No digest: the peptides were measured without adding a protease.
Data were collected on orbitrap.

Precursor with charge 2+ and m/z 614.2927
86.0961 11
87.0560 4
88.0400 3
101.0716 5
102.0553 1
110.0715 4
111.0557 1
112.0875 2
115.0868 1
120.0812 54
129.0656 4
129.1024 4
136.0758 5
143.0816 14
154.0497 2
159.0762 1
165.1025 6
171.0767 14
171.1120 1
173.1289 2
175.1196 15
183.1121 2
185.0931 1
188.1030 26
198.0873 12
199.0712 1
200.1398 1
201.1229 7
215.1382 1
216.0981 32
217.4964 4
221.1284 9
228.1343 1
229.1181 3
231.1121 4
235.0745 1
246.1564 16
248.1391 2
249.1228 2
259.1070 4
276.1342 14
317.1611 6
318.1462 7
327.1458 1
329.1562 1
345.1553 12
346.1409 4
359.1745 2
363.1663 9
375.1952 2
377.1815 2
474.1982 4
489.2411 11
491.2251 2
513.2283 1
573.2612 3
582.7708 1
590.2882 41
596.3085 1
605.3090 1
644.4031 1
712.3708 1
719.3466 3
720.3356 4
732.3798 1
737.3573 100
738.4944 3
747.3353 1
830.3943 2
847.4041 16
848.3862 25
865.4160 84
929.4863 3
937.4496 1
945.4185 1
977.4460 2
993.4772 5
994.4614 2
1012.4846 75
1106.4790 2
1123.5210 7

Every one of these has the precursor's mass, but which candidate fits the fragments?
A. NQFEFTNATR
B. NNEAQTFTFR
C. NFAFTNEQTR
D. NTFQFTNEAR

NTFQFTNEAR, labeled D.

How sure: 99%
Labelled peaks: a1 (87.0560), immonium Q (101.0716), immonium E (102.0553), immonium R-NH3 (112.0875), immonium F (120.0812), y1 (175.1196), a2 (188.1030), b2-H2O (198.0873), b2-NH3 (199.0712), b2 (216.0981), TF-CO internal (221.1284), TF-H2O internal (231.1121), y2 (246.1564), FQ-CO internal (248.1391), TF internal (249.1228), FQ internal (276.1342), b3-H2O (345.1553), b3-NH3 (346.1409), TFQ-H2O internal (359.1745), b3 (363.1663), y3 (375.1952), TFQ internal (377.1815), b4-NH3 (474.1982), y4 (489.2411), b4 (491.2251), y5-NH3 (573.2612), y5 (590.2882), y6-H2O (719.3466), y6-NH3 (720.3356), y6 (737.3573), y7-H2O (847.4041), y7-NH3 (848.3862), y7 (865.4160), y8 (1012.4846)